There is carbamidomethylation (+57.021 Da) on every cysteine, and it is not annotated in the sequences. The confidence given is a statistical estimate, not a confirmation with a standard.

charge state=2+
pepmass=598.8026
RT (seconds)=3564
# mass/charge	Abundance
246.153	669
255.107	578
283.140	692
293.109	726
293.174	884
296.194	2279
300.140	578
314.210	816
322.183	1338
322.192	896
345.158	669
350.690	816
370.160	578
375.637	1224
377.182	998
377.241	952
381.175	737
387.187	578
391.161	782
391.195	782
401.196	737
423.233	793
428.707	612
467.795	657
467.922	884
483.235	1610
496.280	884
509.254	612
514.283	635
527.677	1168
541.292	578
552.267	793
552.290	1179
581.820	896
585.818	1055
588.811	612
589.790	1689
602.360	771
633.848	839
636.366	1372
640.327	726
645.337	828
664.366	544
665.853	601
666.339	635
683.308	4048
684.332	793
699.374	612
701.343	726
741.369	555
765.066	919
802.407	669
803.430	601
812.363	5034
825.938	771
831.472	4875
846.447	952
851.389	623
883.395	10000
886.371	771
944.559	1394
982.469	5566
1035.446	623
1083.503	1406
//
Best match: LTVAEMETFR
Match confidence: 99%
Elemental formula: C52H85N13O17S
Bonds covered: 8 of 9
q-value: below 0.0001
Neutral mass: 1195.591 Da
Peak labels: [(322.183, "y2"), (423.233, "y3"), (552.267, "y4"), (683.308, "y5"), (812.363, "y6"), (883.395, "y7"), (982.469, "y8"), (1083.503, "y9"), (314.210, "b3"), (514.283, "b5"), (645.337, "b6"), (296.194, "b3-H2O"), (496.280, "b5-H2O"), (589.790, "parent-H2O++")]

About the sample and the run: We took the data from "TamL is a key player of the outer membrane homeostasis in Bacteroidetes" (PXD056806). This sample is of Flavobacterium johnsoniae origin. Cleaved with trypsin. Tandem mass spectra were obtained on timsTOF Pro.